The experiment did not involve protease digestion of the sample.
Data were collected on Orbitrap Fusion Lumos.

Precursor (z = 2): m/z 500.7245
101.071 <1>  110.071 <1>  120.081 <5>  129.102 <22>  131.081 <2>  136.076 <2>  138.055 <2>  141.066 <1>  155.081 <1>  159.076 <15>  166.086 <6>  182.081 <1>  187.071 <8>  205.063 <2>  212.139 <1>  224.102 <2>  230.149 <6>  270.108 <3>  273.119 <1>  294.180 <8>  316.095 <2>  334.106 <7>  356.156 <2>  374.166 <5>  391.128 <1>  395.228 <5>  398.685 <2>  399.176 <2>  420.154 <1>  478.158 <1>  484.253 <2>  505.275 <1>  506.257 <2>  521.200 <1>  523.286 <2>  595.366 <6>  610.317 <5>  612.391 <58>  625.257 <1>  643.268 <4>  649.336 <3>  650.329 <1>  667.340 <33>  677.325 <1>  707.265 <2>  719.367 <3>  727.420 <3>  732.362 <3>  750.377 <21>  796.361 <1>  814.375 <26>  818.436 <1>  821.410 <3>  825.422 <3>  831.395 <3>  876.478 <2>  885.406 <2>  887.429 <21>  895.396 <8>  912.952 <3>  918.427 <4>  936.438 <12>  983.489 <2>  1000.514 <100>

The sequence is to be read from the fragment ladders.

Charge 2+ and m/z 500.7245 put the neutral mass of the precursor at 999.434 Da.

y ions in order from the C-terminus, measured from water plus a proton (19.018):
y1 166.086: +147.068 = F
y2 294.180: +128.094 = K
y3 395.228: +101.048 = T
y4 523.286: +128.058 = Q
y5 610.317: +87.031 = S
y6 667.340: +57.023 = G
y7 814.375: +147.035 = M(+15.99)
y8 885.406: +71.031 = A
Last y ion to whole peptide (MH+): 115.04 = D

b-ion ladder, read starting at the N-terminus, from a single proton (1.007):
b(n) 187.071: +186.064 = possibly W, or A + D, or E + G (order not shown)
b(n) 334.106: +147.035 = M(+15.99)
b(n) 391.128: +57.022 = G
b(n) 478.158: +87.030 = S
b(n) 707.265: +229.107 = possibly Q + T (order not shown)
The gap from the last b ion to the whole peptide (MH+, less water) is 275.17, which corresponds to possibly F + K (order not shown)

DAM[Oxidation]GSQTKF, calculated mass 999.433 Da, is the peptide that was matched.

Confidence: near certain, 99%
Peak annotations: immonium Q (101.071), immonium F (120.081), a2 (159.076), y1 (166.086), b2 (187.071), b3-CH4SO (270.108), internal GSQ (273.119), y2 (294.180), b3-H2O (316.095), b3 (334.106), internal GSQT (374.166), b4 (391.128), y3 (395.228), y7-H2O^2 (398.685), y7-NH3^2 (399.176), internal M[Oxidation]GSQ (420.154), b5 (478.158), y4-H2O (505.275), y4-NH3 (506.257), y4 (523.286), y5 (610.317), b7-CH4SO (643.268), y6 (667.340), b7 (707.265), y7-CH4SO (750.377), y7-H2O (796.361), y7 (814.375), y8-CH4SO (821.410), y8 (885.406)